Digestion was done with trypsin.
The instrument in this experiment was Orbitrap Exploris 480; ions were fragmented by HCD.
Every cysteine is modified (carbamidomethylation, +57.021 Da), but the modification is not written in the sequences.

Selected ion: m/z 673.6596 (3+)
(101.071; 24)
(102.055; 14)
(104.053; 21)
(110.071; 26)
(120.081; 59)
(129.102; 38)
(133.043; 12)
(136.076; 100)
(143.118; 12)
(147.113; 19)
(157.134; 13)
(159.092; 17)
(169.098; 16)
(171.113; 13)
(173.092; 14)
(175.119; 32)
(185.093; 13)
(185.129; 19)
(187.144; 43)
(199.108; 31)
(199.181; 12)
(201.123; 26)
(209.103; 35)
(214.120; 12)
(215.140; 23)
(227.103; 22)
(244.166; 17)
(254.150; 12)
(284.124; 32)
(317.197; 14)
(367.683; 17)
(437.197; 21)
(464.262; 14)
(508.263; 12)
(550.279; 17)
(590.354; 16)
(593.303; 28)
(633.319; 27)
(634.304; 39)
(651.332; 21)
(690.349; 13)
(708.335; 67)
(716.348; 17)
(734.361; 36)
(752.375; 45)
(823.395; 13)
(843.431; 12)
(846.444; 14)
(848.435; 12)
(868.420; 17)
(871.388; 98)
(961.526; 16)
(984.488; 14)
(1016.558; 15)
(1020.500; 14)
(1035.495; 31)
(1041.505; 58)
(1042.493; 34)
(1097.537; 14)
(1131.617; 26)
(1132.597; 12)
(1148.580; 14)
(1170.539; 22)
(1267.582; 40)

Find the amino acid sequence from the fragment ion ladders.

Charge 3+ and m/z 673.6596 put the neutral mass of the precursor at 2017.957 Da.

Series: y; read from: C-terminus; start: water plus a proton (19.018):
y1 175.119: +156.101 = R
y3 317.197: +142.078 = a gap consistent with A + A
y4 464.262: +147.065 = F
y5 593.303: +129.041 = E
y6 708.335: +115.032 = D
y7 871.388: +163.053 = Y
y8 984.488: +113.100 = L/I
y9 1041.505: +57.017 = G
y10 1170.539: +129.034 = E
y11 1267.582: +97.043 = P
MH+ - last y ion: 751.38 = an open gap

Reading the b ions from the N-terminus, with a proton (1.007) as the start:
b2 209.103: +208.096 = tentatively A + H, order unknown
b4 437.197: +228.094 = tentatively D + L/I, or E + V, or M + P, or N + N, order unknown
b5 550.279: +113.082 = L/I
b6 651.332: +101.053 = T
b7 752.375: +101.043 = T
b 1035.495: +283.120 = tentatively P + W, order unknown
b 1148.580: +113.085 = L/I

From these steps alone: (208.096 Da)(228.094 Da)LTTPEGLYDEF(142.078 Da)R. L is written for L/I.

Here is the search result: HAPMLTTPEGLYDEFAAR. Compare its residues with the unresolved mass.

HA weighs 208.096, for the gap of 208.096.
PM weighs 228.093, for the gap of 228.094.
AA weighs 142.074, for the gap of 142.078.
The whole peptide comes to 2017.957 Da, against 2017.957 measured.

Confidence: 0.99
Ions assigned: immonium E (102.055) | immonium M (104.053) | immonium H (110.071) | immonium F (120.081) | immonium Y (136.076) | int GL-28 (143.118) | int AP (169.098) | int GL (171.113) | y1 (175.119) | int LT-28 (187.144) | int TP (199.108) | b2 (209.103) | int LT (215.140) | int PE (227.103) | int PEG (284.124) | y3 (317.197) | b7-18^2 (367.683) | b4 (437.197) | y4 (464.262) | b5 (550.279) | y5 (593.303) | b6-18 (633.319) | y11^2 (634.304) | b6 (651.332) | y6 (708.335) | b7-18 (734.361) | b7 (752.375) | y7 (871.388) | y8 (984.488) | b10 (1035.495) | y9 (1041.505) | b11 (1148.580) | y10 (1170.539) | y11 (1267.582)